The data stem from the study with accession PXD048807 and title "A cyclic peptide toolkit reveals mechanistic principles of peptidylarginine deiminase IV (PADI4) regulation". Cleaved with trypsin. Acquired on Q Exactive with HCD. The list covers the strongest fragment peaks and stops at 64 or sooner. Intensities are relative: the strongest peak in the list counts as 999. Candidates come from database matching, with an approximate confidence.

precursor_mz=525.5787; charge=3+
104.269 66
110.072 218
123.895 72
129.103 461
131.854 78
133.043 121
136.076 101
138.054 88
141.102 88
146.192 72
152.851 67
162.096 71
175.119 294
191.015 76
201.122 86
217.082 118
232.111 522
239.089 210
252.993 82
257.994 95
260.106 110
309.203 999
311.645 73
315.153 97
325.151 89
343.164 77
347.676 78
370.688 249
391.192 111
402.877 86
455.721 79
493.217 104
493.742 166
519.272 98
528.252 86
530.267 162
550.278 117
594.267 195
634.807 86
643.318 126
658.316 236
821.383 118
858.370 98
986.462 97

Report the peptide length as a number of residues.
Residues: 13.

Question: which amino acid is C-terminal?
Arginine (R)

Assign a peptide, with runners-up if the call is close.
{"C(+57.02)VTDIKNDTHSER": "99%"}

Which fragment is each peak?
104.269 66 unknown
110.072 218 imm. H
123.895 72 unknown
129.103 461 unknown
131.854 78 unknown
133.043 121 a1
136.076 101 unknown
138.054 88 unknown
141.102 88 unknown
146.192 72 unknown
152.851 67 unknown
162.096 71 unknown
175.119 294 y1
191.015 76 unknown
201.122 86 unknown
217.082 118 unknown
232.111 522 a2
239.089 210 unknown
252.993 82 unknown
257.994 95 unknown
260.106 110 b2
309.203 999 unknown
311.645 73 unknown
315.153 97 y5^2+
325.151 89 unknown
343.164 77 unknown
347.676 78 unknown
370.688 249 unknown
391.192 111 y3
402.877 86 unknown
455.721 79 unknown
493.217 104 unknown
493.742 166 unknown
519.272 98 unknown
528.252 86 y4
530.267 162 unknown
550.278 117 y9^2+
594.267 195 unknown
634.807 86 unknown
643.318 126 unknown
658.316 236 y11^2+
821.383 118 unknown
858.370 98 y7
986.462 97 y8

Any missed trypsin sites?
1 missed, following K6.

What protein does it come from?
Probable JmjC domain-containing histone demethylation protein 2C (Jmjd1c, Q69ZK6), residues 327 to 339.

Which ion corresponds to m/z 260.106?
For m/z 260.106, the assignment is b2: the first 2 residues (CV), charge 1+.